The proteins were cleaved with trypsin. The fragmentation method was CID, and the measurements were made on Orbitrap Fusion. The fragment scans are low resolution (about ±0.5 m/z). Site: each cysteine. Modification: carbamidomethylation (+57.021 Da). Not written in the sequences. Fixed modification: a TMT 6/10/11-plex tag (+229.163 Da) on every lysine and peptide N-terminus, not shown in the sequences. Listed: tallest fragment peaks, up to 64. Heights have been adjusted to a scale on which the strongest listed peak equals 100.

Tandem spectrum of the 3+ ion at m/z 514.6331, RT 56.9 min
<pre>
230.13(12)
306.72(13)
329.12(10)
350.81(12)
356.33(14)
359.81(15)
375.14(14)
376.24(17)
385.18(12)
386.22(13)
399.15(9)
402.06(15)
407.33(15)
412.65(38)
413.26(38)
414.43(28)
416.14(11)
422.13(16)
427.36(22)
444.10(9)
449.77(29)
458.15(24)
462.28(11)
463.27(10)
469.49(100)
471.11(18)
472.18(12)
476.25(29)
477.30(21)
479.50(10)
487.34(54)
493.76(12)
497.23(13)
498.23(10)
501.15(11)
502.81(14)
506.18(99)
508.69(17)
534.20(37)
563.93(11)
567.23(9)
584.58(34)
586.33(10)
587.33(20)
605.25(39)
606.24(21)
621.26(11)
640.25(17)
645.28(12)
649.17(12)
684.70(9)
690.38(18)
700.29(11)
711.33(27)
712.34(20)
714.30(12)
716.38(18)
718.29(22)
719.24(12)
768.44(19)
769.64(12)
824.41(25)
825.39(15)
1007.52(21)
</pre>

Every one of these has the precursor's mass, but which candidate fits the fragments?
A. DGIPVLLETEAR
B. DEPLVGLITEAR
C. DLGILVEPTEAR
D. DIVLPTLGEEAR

Candidate A, DGIPVLLETEAR.

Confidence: 99%
What each peak is:
* 359.81 = y6²⁺
* 375.14 = y3
* 402.06 = b2
* 412.65 = b6²⁺
* 416.14 = y7²⁺
* 458.15 = y4-H2O
* 469.49 = b7²⁺
* 476.25 = y4
* 487.34 = a3
* 497.23 = b3-H2O
* 508.69 = parent-H2O³⁺
* 534.20 = b8²⁺
* 584.58 = b9²⁺
* 605.25 = y5
* 711.33 = b5
* 718.29 = y6
* 719.24 = y6+i
* 824.41 = b6
* 825.39 = b6+i